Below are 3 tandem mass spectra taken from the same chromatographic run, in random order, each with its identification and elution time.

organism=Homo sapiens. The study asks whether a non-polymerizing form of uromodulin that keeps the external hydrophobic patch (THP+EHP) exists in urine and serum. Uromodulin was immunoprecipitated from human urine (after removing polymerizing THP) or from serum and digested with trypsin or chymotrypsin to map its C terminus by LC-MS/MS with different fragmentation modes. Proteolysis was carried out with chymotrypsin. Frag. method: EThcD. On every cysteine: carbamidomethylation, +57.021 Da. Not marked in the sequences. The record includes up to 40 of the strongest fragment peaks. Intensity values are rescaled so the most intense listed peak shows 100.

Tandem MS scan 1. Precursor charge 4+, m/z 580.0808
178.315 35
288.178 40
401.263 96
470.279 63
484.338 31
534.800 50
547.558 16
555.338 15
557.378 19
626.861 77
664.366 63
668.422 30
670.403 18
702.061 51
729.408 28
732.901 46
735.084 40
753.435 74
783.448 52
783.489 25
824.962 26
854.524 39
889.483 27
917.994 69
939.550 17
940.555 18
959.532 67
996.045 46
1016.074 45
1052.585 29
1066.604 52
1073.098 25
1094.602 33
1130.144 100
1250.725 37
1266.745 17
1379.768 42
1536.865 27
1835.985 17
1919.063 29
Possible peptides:
- RNLGPLDREAIDPALEGRIVL, 0.99
Fragment matches:
* 288.178 = c2
* 401.263 = c3
* 470.279 = c8^2
* 484.338 = z4
* 534.800 = c9^2
* 555.338 = c5
* 557.378 = y5
* 626.861 = c11^2
* 664.366 = c18^3
* 668.422 = c6
* 670.403 = z6
* 702.061 = c19^3
* 729.408 = b20^3
* 732.901 = c13^2
* 735.084 = c20^3
* 783.448 = c7
* 783.489 = z7
* 824.962 = c15^2
* 854.524 = z8
* 889.483 = c16^2
* 917.994 = c17^2
* 939.550 = c8
* 940.555 = c8 M+1
* 959.532 = z18^2
* 996.045 = c18^2
* 1016.074 = z19^2
* 1052.585 = c19^2
* 1066.604 = z10
* 1073.098 = z20^2
* 1250.725 = z12
* 1266.745 = y12
* 1379.768 = z13
* 1919.063 = z18+H
Eluted at 104.2 min

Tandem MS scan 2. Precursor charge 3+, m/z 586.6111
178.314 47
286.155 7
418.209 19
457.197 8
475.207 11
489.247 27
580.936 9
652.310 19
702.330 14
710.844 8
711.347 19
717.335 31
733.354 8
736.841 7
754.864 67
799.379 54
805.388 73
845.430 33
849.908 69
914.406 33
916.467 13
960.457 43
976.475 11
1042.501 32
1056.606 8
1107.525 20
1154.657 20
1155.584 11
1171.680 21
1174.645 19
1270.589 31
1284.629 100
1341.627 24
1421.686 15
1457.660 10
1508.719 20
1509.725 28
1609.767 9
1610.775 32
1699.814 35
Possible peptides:
- WVDAYFDKIEHSTF, 0.99
Fragment matches:
* 286.155 = b2
* 418.209 = c3
* 475.207 = z4
* 489.247 = c4
* 580.936 = p-NH3^3
* 652.310 = c5
* 711.347 = c11^2
* 717.335 = z6
* 733.354 = y6
* 736.841 = y12^2
* 754.864 = c12^2
* 799.379 = c6
* 805.388 = c13^2
* 845.430 = z7
* 914.406 = c7
* 960.457 = z8
* 976.475 = y8
* 1042.501 = c8
* 1107.525 = z9
* 1155.584 = c9
* 1270.589 = z10
* 1284.629 = c10
* 1341.627 = z11
* 1421.686 = c11
* 1457.660 = z12+H
* 1508.719 = c12
* 1509.725 = c12 M+1
* 1609.767 = c13
Eluted at 115.9 min

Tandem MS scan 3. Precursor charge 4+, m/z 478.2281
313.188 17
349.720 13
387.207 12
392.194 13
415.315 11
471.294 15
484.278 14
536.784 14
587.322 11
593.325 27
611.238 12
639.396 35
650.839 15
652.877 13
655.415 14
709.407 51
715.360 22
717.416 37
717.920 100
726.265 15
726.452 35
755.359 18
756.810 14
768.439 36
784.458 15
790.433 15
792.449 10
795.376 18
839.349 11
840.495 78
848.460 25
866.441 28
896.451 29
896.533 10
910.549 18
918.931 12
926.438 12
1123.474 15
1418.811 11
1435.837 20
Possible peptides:
- RKIGPECVDIDECRY, 0.99
Fragment matches:
* 349.720 = c6^2
* 415.315 = c3
* 536.784 = c9^2
* 593.325 = c10^2
* 611.238 = z4
* 650.839 = c11^2
* 715.360 = c12^2
* 726.265 = z5
* 756.810 = y12^2
* 795.376 = c13^2
* 839.349 = z6
Eluted at 42.3 min